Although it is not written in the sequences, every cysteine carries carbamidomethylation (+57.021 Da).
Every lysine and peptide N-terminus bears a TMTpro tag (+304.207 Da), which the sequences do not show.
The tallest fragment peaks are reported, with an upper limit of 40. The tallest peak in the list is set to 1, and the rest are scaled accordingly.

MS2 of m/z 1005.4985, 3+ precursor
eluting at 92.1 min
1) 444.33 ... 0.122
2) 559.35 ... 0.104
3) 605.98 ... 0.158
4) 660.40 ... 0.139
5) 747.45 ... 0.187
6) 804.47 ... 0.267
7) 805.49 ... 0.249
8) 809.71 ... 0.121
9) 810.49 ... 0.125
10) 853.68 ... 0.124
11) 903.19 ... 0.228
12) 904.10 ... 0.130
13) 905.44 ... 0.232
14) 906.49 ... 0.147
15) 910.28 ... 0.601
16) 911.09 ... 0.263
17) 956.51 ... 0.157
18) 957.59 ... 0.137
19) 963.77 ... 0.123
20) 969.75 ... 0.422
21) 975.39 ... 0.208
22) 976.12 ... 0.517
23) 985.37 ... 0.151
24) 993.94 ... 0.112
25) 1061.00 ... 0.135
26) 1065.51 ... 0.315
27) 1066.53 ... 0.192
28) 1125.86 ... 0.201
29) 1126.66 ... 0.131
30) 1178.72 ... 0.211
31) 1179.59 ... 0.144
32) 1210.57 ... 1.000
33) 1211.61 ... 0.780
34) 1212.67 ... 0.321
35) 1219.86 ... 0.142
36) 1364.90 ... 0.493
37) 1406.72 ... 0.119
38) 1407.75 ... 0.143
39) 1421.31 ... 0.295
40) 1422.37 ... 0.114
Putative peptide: AESIDCMVPVTESLLCTGSTDGVIR 90%
Modified residues: only the fixed ones
Monoisotopic mass: 3013.4731 Da
Explained intensity: 49%
Cleavages seen: 9 of 24
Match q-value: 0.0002
Taxon: Homo sapiens
Order not fixed by the main ion series: A1-V8, P9-V10, T11-L15, G22-R25
Explained peaks:
1) 444.33 ... 0.122 [y(4)]
2) 559.35 ... 0.104 [y(5)]
3) 605.98 ... 0.158 [b(8) 2+]
4) 660.40 ... 0.139 [y(6)]
5) 747.45 ... 0.187 [y(7)]
6) 804.47 ... 0.267 [y(8)]
7) 805.49 ... 0.249 [?]
8) 809.71 ... 0.121 [?]
9) 810.49 ... 0.125 [?]
10) 853.68 ... 0.124 [?]
11) 903.19 ... 0.228 [y(17) 2+]
12) 904.10 ... 0.130 [?]
13) 905.44 ... 0.232 [y(9)]
14) 906.49 ... 0.147 [y(9) isotope]
15) 910.28 ... 0.601 [b(14)-H2O 2+]
16) 911.09 ... 0.263 [?]
17) 956.51 ... 0.157 [?]
18) 957.59 ... 0.137 [?]
19) 963.77 ... 0.123 [?]
20) 969.75 ... 0.422 [?]
21) 975.39 ... 0.208 [b(15) 2+]
22) 976.12 ... 0.517 [?]
23) 985.37 ... 0.151 [?]
24) 993.94 ... 0.112 [?]
25) 1061.00 ... 0.135 [?]
26) 1065.51 ... 0.315 [y(10)]
27) 1066.53 ... 0.192 [y(10) isotope]
28) 1125.86 ... 0.201 [?]
29) 1126.66 ... 0.131 [?]
30) 1178.72 ... 0.211 [?]
31) 1179.59 ... 0.144 [?]
32) 1210.57 ... 1.000 [b(8)]
33) 1211.61 ... 0.780 [b(8) isotope]
34) 1212.67 ... 0.321 [?]
35) 1219.86 ... 0.142 [?]
36) 1364.90 ... 0.493 [?]
37) 1406.72 ... 0.119 [b(10)]
38) 1407.75 ... 0.143 [?]
39) 1421.31 ... 0.295 [?]
40) 1422.37 ... 0.114 [?]

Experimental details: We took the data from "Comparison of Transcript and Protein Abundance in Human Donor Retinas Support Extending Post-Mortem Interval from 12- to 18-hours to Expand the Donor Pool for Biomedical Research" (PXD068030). Species sampled: Homo sapiens. Sample conditions: material: retina (macular punch inferior to fovea); mixed in multiplex: post-mortem interval 12 h and 18 h, 7 donors; fraction: high pH fraction 24% acetonitrile. For digestion, trypsin was used. Fragment spectra were generated by CID and measured on Orbitrap Eclipse. Fragments were measured at unit resolution, so match them within 0.5 m/z.